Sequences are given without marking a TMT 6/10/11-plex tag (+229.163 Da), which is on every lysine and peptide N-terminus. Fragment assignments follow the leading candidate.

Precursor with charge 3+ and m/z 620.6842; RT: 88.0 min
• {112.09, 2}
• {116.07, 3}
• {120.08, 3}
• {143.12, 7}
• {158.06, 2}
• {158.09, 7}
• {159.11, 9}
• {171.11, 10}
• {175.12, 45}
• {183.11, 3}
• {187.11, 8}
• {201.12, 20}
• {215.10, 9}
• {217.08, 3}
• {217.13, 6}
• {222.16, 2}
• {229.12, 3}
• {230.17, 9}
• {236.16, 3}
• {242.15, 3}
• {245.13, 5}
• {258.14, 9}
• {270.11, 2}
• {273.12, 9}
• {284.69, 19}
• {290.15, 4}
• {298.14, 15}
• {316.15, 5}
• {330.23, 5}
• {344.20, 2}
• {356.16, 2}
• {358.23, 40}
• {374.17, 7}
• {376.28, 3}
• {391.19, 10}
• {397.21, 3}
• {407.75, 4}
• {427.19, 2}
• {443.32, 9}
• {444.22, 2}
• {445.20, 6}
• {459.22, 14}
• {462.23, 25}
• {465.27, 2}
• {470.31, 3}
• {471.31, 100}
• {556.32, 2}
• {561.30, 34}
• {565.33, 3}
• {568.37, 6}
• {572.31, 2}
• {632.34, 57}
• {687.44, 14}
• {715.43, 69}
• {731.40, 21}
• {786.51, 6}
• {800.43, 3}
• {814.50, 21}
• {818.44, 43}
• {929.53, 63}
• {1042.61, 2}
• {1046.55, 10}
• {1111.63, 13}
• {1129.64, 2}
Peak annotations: 112.09 is imm(R-NH3); 120.08 is imm(F); 143.12 is int VA-CO; 158.09 is y1-NH3+; 159.11 is int SV-CO; 171.11 is int VA; 175.12 is y1+; 183.11 is int IS-H2O; 187.11 is int SV; 201.12 is int IS; 215.10 is int VD; 217.08 is int TD; 217.13 is int PF-CO; 229.12 is int DI; 230.17 is cleaved tag; 242.15 is int AVA; 245.13 is int PF; 258.14 is int SVA; 273.12 is y2-NH3+; 290.15 is y2+; 298.14 is int DIS-H2O; 316.15 is int DIS; 330.23 is a1+; 344.20 is int PFV; 358.23 is b1+; 374.17 is y3-NH3+; 391.19 is y3+; 443.32 is a2+; 444.22 is y4-H2O+; 445.20 is y4-NH3+; 459.22 is int PFVD; 462.23 is y4+; 471.31 is b2+; 561.30 is y5+; 568.37 is b3+; 572.31 is int PFVDI; 632.34 is y6+; 687.44 is a4+; 715.43 is b4+; 731.40 is y7+; 786.51 is a5+; 800.43 is y8-H2O+; 814.50 is b5+; 818.44 is y8+; 929.53 is b6+; 1042.61 is b7+; 1046.55 is y10+; 1111.63 is b8-H2O+; 1129.64 is b8+
Possible identities:
1. QLPFVDISVAVATDR (firm)
Mods: only the fixed ones
Theoretical neutral mass: 1859.0356 Da
Backbone bonds with an ion: 14 of 14
Neutral mass: 1859.031 Da

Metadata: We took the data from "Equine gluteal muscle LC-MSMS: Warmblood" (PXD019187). Sample origin: Equus caballus. Enzyme: trypsin. These spectra were measured on Q Exactive HF.